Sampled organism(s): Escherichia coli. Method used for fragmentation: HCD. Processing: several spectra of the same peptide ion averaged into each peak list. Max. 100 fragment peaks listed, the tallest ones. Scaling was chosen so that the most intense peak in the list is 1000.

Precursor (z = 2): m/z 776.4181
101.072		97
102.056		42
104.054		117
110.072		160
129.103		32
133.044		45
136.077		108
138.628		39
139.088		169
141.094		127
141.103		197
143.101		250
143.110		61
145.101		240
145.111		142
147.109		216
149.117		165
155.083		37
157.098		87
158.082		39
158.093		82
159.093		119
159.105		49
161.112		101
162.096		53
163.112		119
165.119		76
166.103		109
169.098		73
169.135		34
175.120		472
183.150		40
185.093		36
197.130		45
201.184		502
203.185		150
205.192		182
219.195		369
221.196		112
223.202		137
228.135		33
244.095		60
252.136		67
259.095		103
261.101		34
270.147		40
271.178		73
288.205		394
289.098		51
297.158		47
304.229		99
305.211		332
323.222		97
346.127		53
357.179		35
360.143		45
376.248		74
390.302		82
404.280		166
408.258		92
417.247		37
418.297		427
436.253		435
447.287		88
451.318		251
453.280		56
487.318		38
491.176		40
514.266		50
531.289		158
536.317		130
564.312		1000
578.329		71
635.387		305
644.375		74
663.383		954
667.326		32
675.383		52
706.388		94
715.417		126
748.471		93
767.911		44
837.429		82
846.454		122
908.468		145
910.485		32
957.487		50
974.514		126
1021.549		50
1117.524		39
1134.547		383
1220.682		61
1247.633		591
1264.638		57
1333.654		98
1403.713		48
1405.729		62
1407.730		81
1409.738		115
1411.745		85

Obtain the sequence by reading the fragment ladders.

Precursor neutral mass is 1550.822 Da (m/z 776.4181, charge state 2+).

y series, read from the C-terminus, beginning at water plus a proton (19.018):
y1 175.120: +156.102 = R
y2 288.205: +113.085 = L/I
y3 417.247: +129.042 = E
y4 531.289: +114.042 = N
y5 644.375: +113.086 = L/I
y6 715.417: +71.042 = A
y7 846.454: +131.037 = M
y8 974.514: +128.060 = Q
y? 1134.547: +160.033 = perhaps C + G (order unknown)
Between the last y ion and the whole peptide (MH+): 417.28 = L/I with the terminal +304.21

b fragments, read from the N-terminus, starting with one proton (1.007):
b1 418.297: +417.290 = L/I with the terminal +304.21
b? 578.329: +160.032 = perhaps C + G (order unknown)
b? 706.388: +128.059 = Q
b? 837.429: +131.041 = M
b? 908.468: +71.039 = A
b? 1021.549: +113.081 = L/I
b? 1264.638: +243.089 = perhaps D + Q, or E + N, or G + W (order unknown)
Between the last b ion and the whole peptide (MH+ - H2O): 269.18 = perhaps L/I + R (order unknown)

That gives (itraq8)-L<gap 160.032>QMALNELR; these steps do not settle the rest. L is written for L/I.

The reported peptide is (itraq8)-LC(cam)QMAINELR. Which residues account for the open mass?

Gap 160.032 -> C(cam) (160.031)
Whole peptide: calculated 1550.822 Da, measured 1550.822.

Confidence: secure
Fragment annotation:
101.072 imm(Q)
102.056 imm(E)
104.054 imm(M)
133.044 imm(C(cam))
158.093 y1-17
175.120 y1
271.178 y2-17
288.205 y2
305.211 intact tag
357.179 internal-INE
390.302 a1
417.247 y3
418.297 b1
491.176 internal-C(cam)QMA
514.266 y4-17
531.289 y4
578.329 b2
644.375 y5
706.388 b3
715.417 y6
767.911 prec-17^2+
837.429 b4
846.454 y7
908.468 b5
957.487 y8-17
974.514 y8
1021.549 b6
1117.524 y9-17
1134.547 y9
1264.638 b8